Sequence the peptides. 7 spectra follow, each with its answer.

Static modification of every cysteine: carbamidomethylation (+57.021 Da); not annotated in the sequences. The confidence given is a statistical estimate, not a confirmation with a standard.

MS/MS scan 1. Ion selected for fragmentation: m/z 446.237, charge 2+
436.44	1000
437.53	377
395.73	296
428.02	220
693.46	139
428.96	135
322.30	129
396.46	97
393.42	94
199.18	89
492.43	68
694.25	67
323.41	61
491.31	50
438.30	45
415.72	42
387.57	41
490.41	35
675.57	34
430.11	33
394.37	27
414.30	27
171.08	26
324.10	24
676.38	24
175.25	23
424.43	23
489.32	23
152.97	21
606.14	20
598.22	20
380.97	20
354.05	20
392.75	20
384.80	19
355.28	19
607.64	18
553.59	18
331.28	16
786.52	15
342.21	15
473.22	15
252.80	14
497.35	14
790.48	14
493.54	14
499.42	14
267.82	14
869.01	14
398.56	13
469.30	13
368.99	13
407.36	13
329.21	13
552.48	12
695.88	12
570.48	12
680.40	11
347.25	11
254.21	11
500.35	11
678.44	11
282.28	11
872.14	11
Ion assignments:
175.25 y1 +R
322.30 y2 +F
393.42 y3 +A
492.43 y4 +V
693.46 y6 +SN
395.73 y7++ +P
199.18 b2 +TP
675.57 y6-H2O
171.08 a2
394.37 y3 M+1
493.54 y4 M+1
Leading candidate: TPSNVAFR
Certainty: confident
Not ruled out: none close

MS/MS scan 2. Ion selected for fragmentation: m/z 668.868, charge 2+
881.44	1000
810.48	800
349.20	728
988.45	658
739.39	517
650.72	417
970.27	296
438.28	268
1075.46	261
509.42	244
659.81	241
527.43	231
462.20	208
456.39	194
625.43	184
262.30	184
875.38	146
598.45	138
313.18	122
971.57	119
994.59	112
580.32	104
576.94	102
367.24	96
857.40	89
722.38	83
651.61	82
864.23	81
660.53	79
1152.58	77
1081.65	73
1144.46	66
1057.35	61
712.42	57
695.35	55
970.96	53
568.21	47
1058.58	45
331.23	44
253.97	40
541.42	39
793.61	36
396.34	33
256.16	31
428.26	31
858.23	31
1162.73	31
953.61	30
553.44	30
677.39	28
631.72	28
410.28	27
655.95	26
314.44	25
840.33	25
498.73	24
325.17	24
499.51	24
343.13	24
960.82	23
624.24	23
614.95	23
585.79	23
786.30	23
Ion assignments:
262.30 y2 +SR
349.20 y3 +S
462.20 y4 +I
625.43 y5 +Y
739.39 y6 +N
810.48 y7 +A
881.44 y8 +A
994.59 y9 +L
1081.65 y10 +S
541.42 y10++
1152.58 y11 +A
576.94 y11++
256.16 b3 +ALA
343.13 b4 +S
456.39 b5 +L
527.43 b6 +A
598.45 b7 +A
712.42 b8 +N
875.38 b9 +Y
988.45 b10 +I
1075.46 b11 +S
1162.73 b12 +S
331.23 y3-H2O
722.38 y6-NH3
325.17 b4-H2O
438.28 b5-H2O
509.42 b6-H2O
580.32 b7-H2O
695.35 b8-NH3
857.40 b9-H2O
971.57 b10-NH3
428.26 a5
659.81 precursor-H2O++
858.23 b9-H2O M+1
Leading candidate: ALASLAANYISSR
Certainty: confident
Not ruled out: none close

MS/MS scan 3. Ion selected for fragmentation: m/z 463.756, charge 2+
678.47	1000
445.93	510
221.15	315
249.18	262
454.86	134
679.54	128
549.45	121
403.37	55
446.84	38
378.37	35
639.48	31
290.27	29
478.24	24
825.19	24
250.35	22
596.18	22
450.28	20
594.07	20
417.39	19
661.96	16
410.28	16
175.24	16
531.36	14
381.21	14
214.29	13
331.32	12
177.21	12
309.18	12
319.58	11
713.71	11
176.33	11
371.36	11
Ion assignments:
478.24 y4
549.45 y5 +A
678.47 y6 +E
249.18 b2 +TF
378.37 b3 +E
596.18 b5 +AF
221.15 a2
454.86 precursor-H2O++
679.54 y6 M+1
Leading candidate: TFEAFLAK
Certainty: confident
Not ruled out: none close

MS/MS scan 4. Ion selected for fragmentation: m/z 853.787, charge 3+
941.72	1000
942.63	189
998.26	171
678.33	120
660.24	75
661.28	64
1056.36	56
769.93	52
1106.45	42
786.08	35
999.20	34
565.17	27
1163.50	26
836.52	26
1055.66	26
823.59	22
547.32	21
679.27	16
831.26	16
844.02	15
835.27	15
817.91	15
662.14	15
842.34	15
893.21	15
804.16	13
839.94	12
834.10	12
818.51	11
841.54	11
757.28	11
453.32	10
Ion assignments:
786.08 y15++
836.52 y16++ +T
941.72 y18++ +PI
998.26 y19++ +I
1055.66 y20++ +D
1106.45 y21++ +T
565.17 b5
678.33 b6 +I
547.32 b5-H2O
679.27 b6 M+1
Leading candidate: AYNTDIPITPAAVVRPSTTEEVSK
Certainty: probable
Not ruled out: none close

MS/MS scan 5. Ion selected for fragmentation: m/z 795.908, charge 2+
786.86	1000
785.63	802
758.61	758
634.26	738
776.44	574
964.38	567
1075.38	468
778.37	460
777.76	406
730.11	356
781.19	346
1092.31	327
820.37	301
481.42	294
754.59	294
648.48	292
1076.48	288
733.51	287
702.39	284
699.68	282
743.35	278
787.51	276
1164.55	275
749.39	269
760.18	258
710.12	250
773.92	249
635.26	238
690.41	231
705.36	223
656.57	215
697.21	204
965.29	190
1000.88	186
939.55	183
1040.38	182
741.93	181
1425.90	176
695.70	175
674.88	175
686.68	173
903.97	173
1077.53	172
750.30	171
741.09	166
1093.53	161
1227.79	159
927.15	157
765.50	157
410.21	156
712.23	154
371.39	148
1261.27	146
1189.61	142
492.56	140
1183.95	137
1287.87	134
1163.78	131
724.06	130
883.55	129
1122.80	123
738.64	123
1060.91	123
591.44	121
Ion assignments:
634.26 y7
820.37 y9 +SV
964.38 y11 +GS
1092.31 y12 +Q
410.21 b5-H2O
743.35 a9 or y17-H2O++
786.86 precursor-H2O++
635.26 y7 M+1
965.29 y11 M+1
Leading candidate: SLGGLAQGSSVGNTGASK
Certainty: probable
Not ruled out: none close

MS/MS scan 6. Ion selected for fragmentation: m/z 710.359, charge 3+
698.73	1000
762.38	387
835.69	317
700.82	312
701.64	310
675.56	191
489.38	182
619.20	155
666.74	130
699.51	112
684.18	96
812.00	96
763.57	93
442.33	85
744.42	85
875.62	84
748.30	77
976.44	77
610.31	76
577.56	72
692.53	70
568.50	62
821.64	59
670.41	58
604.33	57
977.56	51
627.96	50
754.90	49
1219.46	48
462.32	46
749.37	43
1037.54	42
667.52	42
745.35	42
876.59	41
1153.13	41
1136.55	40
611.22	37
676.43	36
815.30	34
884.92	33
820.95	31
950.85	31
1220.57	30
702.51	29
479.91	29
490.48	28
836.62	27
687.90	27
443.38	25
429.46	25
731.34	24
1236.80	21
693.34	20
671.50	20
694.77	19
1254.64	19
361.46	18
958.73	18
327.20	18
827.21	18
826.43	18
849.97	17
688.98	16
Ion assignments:
489.38 y4
604.33 y5 +D
762.38 y7 +GT
875.62 y8 +I
976.44 y9 +T
700.82 y13++
835.69 y15++ +IR
826.43 b7
577.56 b10++ +DLV
1254.64 b11 +T
627.96 b11++
684.18 b12++ +I
820.95 b15++ +GTD
744.42 y7-H2O
442.33 b4-H2O
1037.54 b9-NH3
675.56 b12-H2O++
812.00 b15-H2O++
619.20 b11-H2O++ or b11-NH3++
443.38 b4-H2O M+1
490.48 y4 M+1
876.59 y8 M+1
977.56 y9 M+1
Leading candidate: QTDDIRPDLVTIGTDGAWR
Certainty: confident
Not ruled out: none close

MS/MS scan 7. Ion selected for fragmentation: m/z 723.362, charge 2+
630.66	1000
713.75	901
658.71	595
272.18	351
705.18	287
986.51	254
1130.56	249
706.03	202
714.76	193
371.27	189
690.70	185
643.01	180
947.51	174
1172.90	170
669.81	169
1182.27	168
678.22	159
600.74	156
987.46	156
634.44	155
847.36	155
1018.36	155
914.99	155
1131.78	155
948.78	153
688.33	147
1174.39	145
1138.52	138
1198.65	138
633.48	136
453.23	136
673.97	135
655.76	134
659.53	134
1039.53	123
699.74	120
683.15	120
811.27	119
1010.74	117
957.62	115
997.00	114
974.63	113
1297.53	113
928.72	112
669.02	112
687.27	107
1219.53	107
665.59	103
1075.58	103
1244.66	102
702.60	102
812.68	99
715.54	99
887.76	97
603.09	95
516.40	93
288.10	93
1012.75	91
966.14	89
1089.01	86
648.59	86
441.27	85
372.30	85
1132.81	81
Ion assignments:
272.18 y2 +PR
371.27 y3 +V
688.33 y6 +EST
986.51 y9 +GLQ
630.66 y12++ +SDA
1075.58 b10
1039.53 y10-H2O
987.46 y9 M+1
Leading candidate: WSDAGLQESTVPR
Certainty: confident
Not ruled out: none close

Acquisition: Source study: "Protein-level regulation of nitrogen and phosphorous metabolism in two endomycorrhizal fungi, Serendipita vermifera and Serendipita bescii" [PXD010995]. The analysed material came from Serendipita vermifera MAFF 305830. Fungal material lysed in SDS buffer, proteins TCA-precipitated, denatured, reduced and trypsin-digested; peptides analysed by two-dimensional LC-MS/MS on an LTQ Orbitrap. Protein digestion was performed with trypsin. Fragments were measured at unit resolution, so match them within 0.5 m/z.